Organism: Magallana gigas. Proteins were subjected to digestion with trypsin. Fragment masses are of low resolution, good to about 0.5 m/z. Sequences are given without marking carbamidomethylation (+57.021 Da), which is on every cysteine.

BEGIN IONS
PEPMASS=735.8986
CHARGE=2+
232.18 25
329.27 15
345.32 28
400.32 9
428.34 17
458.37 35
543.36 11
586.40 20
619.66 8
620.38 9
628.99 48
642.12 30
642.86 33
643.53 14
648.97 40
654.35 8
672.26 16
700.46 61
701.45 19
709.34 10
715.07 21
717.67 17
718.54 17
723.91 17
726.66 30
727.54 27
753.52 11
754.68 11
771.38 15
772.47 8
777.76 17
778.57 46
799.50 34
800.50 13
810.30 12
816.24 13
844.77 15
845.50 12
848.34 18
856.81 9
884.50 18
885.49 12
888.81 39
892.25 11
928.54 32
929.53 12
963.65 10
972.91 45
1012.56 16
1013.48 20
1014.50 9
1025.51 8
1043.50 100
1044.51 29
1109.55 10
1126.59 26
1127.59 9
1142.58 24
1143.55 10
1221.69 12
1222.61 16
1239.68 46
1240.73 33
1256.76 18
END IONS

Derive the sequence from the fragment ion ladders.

Given a precursor m/z of 735.8986 and a charge of 2+, the neutral mass equals 1469.783 Da.

y series, read from the C-terminus, beginning at water plus a proton (19.018):
y2 232.18: +213.16 = maybe G + R, or N + V; order not shown
y3 345.32: +113.14 = L/I
y4 458.37: +113.05 = L/I
y5 586.40: +128.03 = K/Q
y6 700.46: +114.06 = N
y7 799.50: +99.04 = V
y8 928.54: +129.04 = E
y9 1043.50: +114.96 = D
y10 1142.58: +99.08 = V
y11 1256.76: +114.18 = N
Step from the last y ion to MH+: 214.03 = maybe D + V, or L/I + T; order not shown

b series read N-terminus first; origin at a proton (1.007):
b(n) 329.27: +328.26 = a stretch that the mass alone does not identify
b(n) 428.34: +99.07 = V
b(n) 543.36: +115.02 = D
b(n) 672.26: +128.90 = E
b(n) 771.38: +99.12 = V
b(n) 1013.48: +242.10 = maybe E + L/I, or K/Q + N; order not shown
b(n) 1126.59: +113.11 = L/I
b(n) 1239.68: +113.09 = L/I
The last b ion falls 213.10 short of MH+ minus water, which corresponds to maybe G + R, or N + V; order not shown

What the steps support is (214.03 Da)NVDEVN(K/Q)LL(213.16 Da); they leave the rest open. Any L could be I.

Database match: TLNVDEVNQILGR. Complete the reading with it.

The gap of 214.03 is TL, calculated 214.132.
The gap of 213.16 is GR, calculated 213.123.
The whole peptide comes to 1469.784 Da, against 1469.783 measured.

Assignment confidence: 99%
Fragment assignments: 232.18 = y2; 345.32 = y3; 458.37 = y4; 586.40 = y5; 700.46 = y6; 799.50 = y7; 928.54 = y8; 1043.50 = y9; 1142.58 = y10; 1256.76 = y11; 628.99 = y11++; 329.27 = b3; 428.34 = b4; 543.36 = b5; 672.26 = b6; 771.38 = b7; 1013.48 = b9; 1126.59 = b10; 1239.68 = b11; 1025.51 = y9-H2O; 654.35 = b6-H2O; 1109.55 = b10-NH3; 1221.69 = b11-H2O; 1222.61 = b11-NH3; 400.32 = a4 or y7++; 701.45 = y6 13C; 772.47 = b7 13C; 800.50 = y7 13C; 929.53 = y8 13C; 1014.50 = b9 13C; 1044.51 = y9 13C; 1127.59 = b10 13C; 1143.55 = y10 13C; 1240.73 = b11 13C